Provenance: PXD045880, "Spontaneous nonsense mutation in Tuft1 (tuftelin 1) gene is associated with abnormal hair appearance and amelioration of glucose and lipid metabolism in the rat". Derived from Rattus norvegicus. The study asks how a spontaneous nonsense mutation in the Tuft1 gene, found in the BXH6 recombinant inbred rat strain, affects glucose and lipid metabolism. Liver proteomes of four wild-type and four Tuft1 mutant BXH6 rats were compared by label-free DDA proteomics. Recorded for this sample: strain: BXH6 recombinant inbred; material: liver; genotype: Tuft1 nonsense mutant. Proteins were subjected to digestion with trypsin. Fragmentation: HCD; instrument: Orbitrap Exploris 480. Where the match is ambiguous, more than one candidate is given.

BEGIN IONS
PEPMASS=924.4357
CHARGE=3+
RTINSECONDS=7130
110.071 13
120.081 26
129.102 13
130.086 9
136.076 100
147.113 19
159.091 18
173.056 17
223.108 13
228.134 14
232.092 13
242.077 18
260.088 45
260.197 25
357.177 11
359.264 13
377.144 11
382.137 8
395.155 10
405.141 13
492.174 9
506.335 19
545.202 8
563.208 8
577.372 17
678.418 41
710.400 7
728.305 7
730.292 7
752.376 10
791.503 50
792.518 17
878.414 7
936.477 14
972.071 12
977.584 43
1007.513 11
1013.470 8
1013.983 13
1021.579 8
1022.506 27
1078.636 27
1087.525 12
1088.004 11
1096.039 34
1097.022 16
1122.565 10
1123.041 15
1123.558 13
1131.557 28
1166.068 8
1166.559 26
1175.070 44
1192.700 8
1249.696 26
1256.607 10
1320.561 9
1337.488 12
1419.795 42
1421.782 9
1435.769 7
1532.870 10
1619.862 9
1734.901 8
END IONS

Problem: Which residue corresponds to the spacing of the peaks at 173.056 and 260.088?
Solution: They sit 87.032 apart, and that matches serine (S) (residue mass 87.032).

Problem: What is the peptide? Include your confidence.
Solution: DGSYSAFGDHDGKGQGNTWLTAFVLK (confidence 0.90)

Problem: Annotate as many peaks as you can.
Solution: 136.08 -> imm. Y, 791.50 -> y7, 260.09 -> b3, 1175.07 -> y22^2, 977.58 -> y8, 678.42 -> y6, 1096.04 -> y20^2, 1131.56 -> y21^2, 1022.51 -> y19^2, 1078.64 -> y9, 120.08 -> imm. F, 1249.70 -> y11, 1166.56 -> y22-NH3^2, 260.20 -> y2, 147.11 -> y1, 506.34 -> y4, 159.09 -> imm. W, 242.08 -> b3-H2O, 173.06 -> b2, 577.37 -> y5, 1123.04 -> y21-NH3^2, 936.48 -> y17^2, 405.14 -> b4-H2O, 232.09 -> a3, 129.10 -> y1-H2O, 359.26 -> y3, 110.07 -> imm. H, 1087.53 -> y20-NH3^2, 395.16 -> internal GSYS, 1122.57 -> y21-H2O^2, 1256.61 -> y23^2, 130.09 -> y1-NH3, 492.17 -> b5-H2O, 1619.86 -> y15, 1734.90 -> y16, 563.21 -> b6-H2O, 1166.07 -> y22-H2O^2

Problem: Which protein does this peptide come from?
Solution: C3 and PZP-like, alpha-2-macroglobulin domain containing 8 (Mug6, A0A8I6AG69), residues 1026 to 1051.

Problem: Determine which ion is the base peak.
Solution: mz=136.076; ion=imm. Y; description=the immonium ion of tyrosine

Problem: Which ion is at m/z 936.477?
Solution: Ion y17^2 is the peak at m/z 936.477: the last 17 residues (HDGKGQGNTWLTAFVLK), charge 2+.

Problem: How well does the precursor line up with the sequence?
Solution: Since the calculated m/z is 924.4402, the error works out to -4.8 ppm.